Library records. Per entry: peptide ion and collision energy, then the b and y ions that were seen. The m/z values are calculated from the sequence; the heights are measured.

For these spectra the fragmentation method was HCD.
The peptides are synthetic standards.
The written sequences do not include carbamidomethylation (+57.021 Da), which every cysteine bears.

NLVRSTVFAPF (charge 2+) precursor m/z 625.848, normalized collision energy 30
228.134 : 2.0 (b2); 263.139 : 100.0 (y2); 334.176 : 7.0 (y3); 459.264 : 1.0 (b8^2+); 671.383 : 1.0 (b6); 770.452 : 8.0 (b7)
917.520 : 16.0 (b8); 924.494 : 1.0 (y8); 988.557 : 64.0 (b9); 1023.562 : 2.0 (y9)

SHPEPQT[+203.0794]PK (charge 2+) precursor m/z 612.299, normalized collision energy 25
225.098 : 100.0 (b2); 226.100 : 6.0 (b4^2+); 244.166 : 3.0 (y2); 451.194 : 3.0 (b4); 500.253 : 9.0 (y7^2+); 568.783 : 2.0 (y8^2+)
773.404 : 5.0 (y5); 999.499 : 59.0 (y7)

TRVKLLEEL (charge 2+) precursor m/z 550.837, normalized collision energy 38
132.102 : 72.3 (y1); 258.156 : 27.7 (b2); 261.145 : 7.7 (y2); 299.705 : 24.6 (b5^2+); 356.247 : 21.5 (b6^2+); 357.224 : 33.8 (b3)
420.769 : 18.5 (b7^2+); 485.319 : 72.3 (b4); 598.404 : 86.1 (b5); 711.488 : 63.1 (b6); 840.530 : 100.0 (b7); 969.573 : 27.7 (b8)

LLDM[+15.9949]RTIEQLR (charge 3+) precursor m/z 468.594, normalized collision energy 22
227.175 : 11.0 (b2); 342.202 : 1.0 (b3); 373.697 : 1.0 (b6^2+); 430.239 : 1.0 (b7^2+); 531.790 : 12.0 (y8^2+); 545.304 : 5.0 (y4)
589.303 : 100.0 (y9^2+); 645.845 : 37.0 (y10^2+)

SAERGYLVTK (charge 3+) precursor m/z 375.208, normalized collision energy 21
147.113 : 6.0 (y1); 159.076 : 13.0 (b2); 230.660 : 2.0 (y4^2+); 248.160 : 13.0 (y2); 332.656 : 2.0 (b6^2+); 347.229 : 13.0 (y3)
418.753 : 7.0 (y7^2+); 460.313 : 8.0 (y4); 483.274 : 100.0 (y8^2+); 518.793 : 55.0 (y9^2+); 664.305 : 9.0 (b6); 680.398 : 1.0 (y6)
777.389 : 4.0 (b7)

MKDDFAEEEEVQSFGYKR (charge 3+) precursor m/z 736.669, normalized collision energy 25
175.119 : 9.0 (y1); 260.143 : 14.0 (b2); 375.170 : 7.0 (b3); 379.203 : 5.0 (y6^2+); 443.233 : 4.0 (y7^2+); 483.697 : 3.0 (b8^2+)
490.197 : 7.0 (b4); 492.767 : 7.0 (y8^2+); 523.299 : 8.0 (y4); 557.288 : 3.0 (y9^2+); 612.740 : 8.0 (b10^2+); 621.809 : 5.0 (y10^2+)
637.265 : 4.0 (b5); 670.367 : 8.0 (y5); 686.331 : 8.0 (y11^2+); 708.302 : 3.0 (b6); 750.852 : 6.0 (y12^2+); 757.399 : 23.0 (y6)
786.370 : 15.0 (y13^2+); 859.905 : 15.0 (y14^2+); 885.458 : 24.0 (y7); 917.418 : 18.0 (y15^2+); 966.387 : 3.0 (b8); 974.932 : 100.0 (y16^2+)
984.526 : 5.0 (y8); 1038.979 : 15.0 (y17^2+); 1095.430 : 4.0 (b9); 1113.569 : 3.0 (y9); 1224.473 : 8.0 (b10); 1242.611 : 3.0 (y10)
1323.541 : 3.0 (b11)

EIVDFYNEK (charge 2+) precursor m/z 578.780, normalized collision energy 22
147.113 : 6.0 (y1); 243.134 : 81.0 (b2); 276.155 : 8.0 (y2); 342.202 : 11.0 (b3); 350.669 : 1.0 (y5^2+); 390.198 : 30.0 (y3)
408.182 : 4.0 (y6^2+); 457.229 : 4.0 (b4); 457.716 : 76.0 (y7^2+); 514.258 : 3.0 (y8^2+); 553.262 : 63.0 (y4); 604.298 : 2.0 (b5)
700.330 : 46.0 (y5); 815.357 : 100.0 (y6); 914.425 : 73.0 (y7)

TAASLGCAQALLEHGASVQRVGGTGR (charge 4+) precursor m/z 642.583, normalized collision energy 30
173.092 : 69.0 (b2); 175.119 : 4.0 (y1); 244.129 : 27.0 (b3); 331.161 : 12.0 (b4); 427.897 : 6.0 (y13^3+); 444.245 : 5.0 (b5)
465.267 : 2.0 (y9^2+); 501.267 : 2.0 (b6); 508.606 : 1.0 (y15^3+); 508.783 : 2.0 (y10^2+); 544.302 : 2.0 (y11^2+); 546.299 : 7.0 (y6)
569.980 : 6.0 (y17^3+); 572.813 : 21.0 (y12^2+); 612.666 : 8.0 (y18^3+); 636.345 : 24.0 (y19^3+); 641.342 : 37.0 (y13^2+); 689.689 : 25.0 (y20^3+)
705.863 : 39.0 (y14^2+); 708.696 : 100.0 (y21^3+); 746.390 : 33.0 (y22^3+); 762.406 : 43.0 (y15^2+); 775.401 : 27.0 (y23^3+); 779.397 : 2.0 (b24^3+)
799.080 : 18.0 (y24^3+); 818.948 : 43.0 (y16^2+); 854.466 : 44.0 (y17^2+); 918.495 : 26.0 (y18^2+); 954.014 : 22.0 (y19^2+); 1034.029 : 5.0 (y20^2+)
1062.540 : 12.0 (y21^2+)

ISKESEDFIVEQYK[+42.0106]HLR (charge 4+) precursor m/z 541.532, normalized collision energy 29
175.119 : 17.0 (y1); 201.123 : 13.0 (b2); 288.203 : 9.0 (y2); 298.187 : 2.0 (y4^2+); 372.205 : 1.0 (y8^3+); 395.185 : 7.0 (b7^2+)
425.262 : 15.0 (y3); 443.748 : 13.0 (y6^2+); 458.261 : 16.0 (b4); 508.270 : 33.0 (y7^2+); 557.804 : 100.0 (y8^2+); 595.367 : 12.0 (y4)
614.346 : 36.0 (y9^2+); 655.002 : 5.0 (y15^3+); 684.013 : 22.0 (y16^3+); 687.880 : 10.0 (y10^2+); 745.394 : 6.0 (y11^2+); 758.431 : 21.0 (y5)
789.362 : 22.0 (b7); 853.431 : 5.0 (y13^2+); 886.489 : 17.0 (y6); 917.952 : 14.0 (y14^2+); 936.431 : 29.0 (b8); 938.460 : 2.0 (b15^2+)
1015.532 : 17.0 (y7); 1049.515 : 2.0 (b9); 1114.600 : 9.0 (y8)

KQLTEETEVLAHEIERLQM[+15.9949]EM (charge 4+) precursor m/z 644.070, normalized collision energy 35
150.058 : 100.0 (y1); 257.161 : 15.0 (b2); 279.101 : 7.0 (y2); 300.671 : 2.0 (b5^2+); 365.193 : 4.0 (b6^2+); 370.245 : 28.0 (b3)
415.716 : 11.0 (b7^2+); 426.136 : 14.0 (y3); 471.293 : 18.0 (b4); 480.238 : 7.0 (b8^2+); 529.772 : 4.0 (b9^2+); 584.300 : 3.0 (b15^3+)
586.314 : 3.0 (b10^2+); 600.335 : 49.0 (b5); 636.334 : 10.0 (b16^3+); 666.308 : 19.0 (y10^2+); 674.029 : 4.0 (b17^3+); 690.362 : 5.0 (b12^2+)
701.826 : 10.0 (y11^2+); 716.715 : 28.0 (b18^3+); 729.378 : 42.0 (b6); 754.883 : 10.0 (b13^2+); 758.368 : 17.0 (y12^2+); 765.727 : 25.0 (b19^3+)
807.903 : 28.0 (y13^2+); 808.741 : 33.0 (b20^3+); 811.425 : 4.0 (b14^2+); 823.380 : 4.0 (y6); 830.425 : 15.0 (b7); 872.424 : 17.0 (y14^2+)
922.948 : 10.0 (y15^2+); 952.423 : 5.0 (y7); 959.468 : 23.0 (b8); 987.469 : 3.0 (y16^2+); 1010.539 : 6.0 (b17^2+); 1058.536 : 9.0 (b9)
1065.507 : 5.0 (y8); 1194.549 : 6.0 (y9); 1242.658 : 3.0 (b11)